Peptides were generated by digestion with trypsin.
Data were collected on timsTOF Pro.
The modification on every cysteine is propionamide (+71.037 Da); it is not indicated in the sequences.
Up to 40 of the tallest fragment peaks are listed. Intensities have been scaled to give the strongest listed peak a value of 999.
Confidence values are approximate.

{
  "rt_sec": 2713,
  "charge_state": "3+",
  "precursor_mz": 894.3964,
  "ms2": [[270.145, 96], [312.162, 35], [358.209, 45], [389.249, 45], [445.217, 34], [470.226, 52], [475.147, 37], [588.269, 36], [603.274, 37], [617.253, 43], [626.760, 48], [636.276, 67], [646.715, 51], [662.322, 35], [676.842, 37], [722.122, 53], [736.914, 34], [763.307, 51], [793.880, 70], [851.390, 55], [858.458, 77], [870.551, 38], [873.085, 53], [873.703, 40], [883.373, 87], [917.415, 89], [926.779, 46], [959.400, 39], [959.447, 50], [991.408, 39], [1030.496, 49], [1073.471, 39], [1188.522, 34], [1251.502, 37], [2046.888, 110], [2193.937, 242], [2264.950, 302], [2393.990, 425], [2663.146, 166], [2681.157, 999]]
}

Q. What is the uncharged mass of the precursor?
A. The m/z less the proton mass (1.00728), all multiplied by 3, is 2680.167 Da.

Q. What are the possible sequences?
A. SSIEAM(ox)EESDRPCEISEIDDNPK
Reliability: almost certain

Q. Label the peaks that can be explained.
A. 358.21 y3; 588.27 y5; 917.42 y8; 1030.50 y9; 793.88 y13²⁺; 851.39 y14²⁺; 959.45 y16²⁺; 2046.89 y17; 2193.94 y18; 2264.95 y19; 2393.99 y20; 1251.50 b11; 1188.52 y20-H2O²⁺; 270.15 b3-H2O; 470.23 b5-H2O; 617.25 b6-H2O; 2681.16 precursor

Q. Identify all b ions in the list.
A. b11.

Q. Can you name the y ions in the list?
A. y3, y5, y8, y9, y13, y14, y16, y17, y18, y19 and y20.

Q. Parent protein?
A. Opalin (OPALIN, Q96PE5), residues 58 to 80.

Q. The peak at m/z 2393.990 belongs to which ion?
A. The peak at m/z 2393.990 is assigned to y20, which represents the last 20 residues (EAMEESDRPCEISEIDDNPK), charge 1+.